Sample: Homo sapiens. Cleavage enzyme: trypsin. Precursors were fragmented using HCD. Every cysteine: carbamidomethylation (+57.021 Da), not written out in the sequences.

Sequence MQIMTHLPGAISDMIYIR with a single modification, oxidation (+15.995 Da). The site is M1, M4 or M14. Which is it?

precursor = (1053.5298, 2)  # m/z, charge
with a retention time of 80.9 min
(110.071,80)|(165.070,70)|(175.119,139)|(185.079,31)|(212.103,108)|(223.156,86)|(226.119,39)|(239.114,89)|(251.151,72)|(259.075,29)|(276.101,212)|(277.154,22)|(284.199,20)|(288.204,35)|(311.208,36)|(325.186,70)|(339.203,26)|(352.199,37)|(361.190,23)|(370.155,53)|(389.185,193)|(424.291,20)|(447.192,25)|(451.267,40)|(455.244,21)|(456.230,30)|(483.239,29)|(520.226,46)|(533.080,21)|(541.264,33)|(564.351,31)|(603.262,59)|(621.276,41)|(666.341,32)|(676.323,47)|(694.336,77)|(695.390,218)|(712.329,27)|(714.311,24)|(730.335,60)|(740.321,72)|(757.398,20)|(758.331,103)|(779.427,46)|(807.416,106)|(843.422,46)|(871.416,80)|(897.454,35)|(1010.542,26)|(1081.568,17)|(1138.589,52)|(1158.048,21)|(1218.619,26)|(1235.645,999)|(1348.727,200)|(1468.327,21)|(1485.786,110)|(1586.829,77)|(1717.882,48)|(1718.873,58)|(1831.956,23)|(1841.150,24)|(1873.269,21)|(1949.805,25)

The answer is M1, corresponding to M(ox)QIMTHLPGAISDMIYIR. Placement on M1 fits b2 at 276.101, b3 at 389.185 and y15 at 1717.882; placement on M4 does not. The fragment evidence, b2 at 276.101, y5 at 695.390 and y11 at 1235.645, agrees with M1 but not with M14.

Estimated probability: 99%
Peak annotations: imm H 110.071; y1 175.119; b2-CH4SO 212.103; int HL-CO 223.156; int PGA 226.119; int TH 239.114; int HL 251.151; b2-NH3 259.075; b2 276.101; int IY 277.154; y2 288.204; b3-CH4SO 325.186; int LPGA 339.203; int THL 352.199; a3 361.190; int MTH 370.155; b3 389.185; int ISDM 447.192; y3 451.267; b4-CH4SO 456.230; int IMTH 483.239; b4 520.226; int PGAISD 541.264; y4 564.351; b5-H2O 603.262; b5 621.276; b6-CH4SO 694.336; y5 695.390; a6 730.335; b6-H2O 740.321; b6 758.331; b7-CH4SO 807.416; a7 843.422; b7 871.416; y7 897.454; y8 1010.542; y9 1081.568; y10 1138.589; y11-NH3 1218.619; y11 1235.645; y12 1348.727; y13 1485.786; y14 1586.829; y15 1717.882; y15+i 1718.873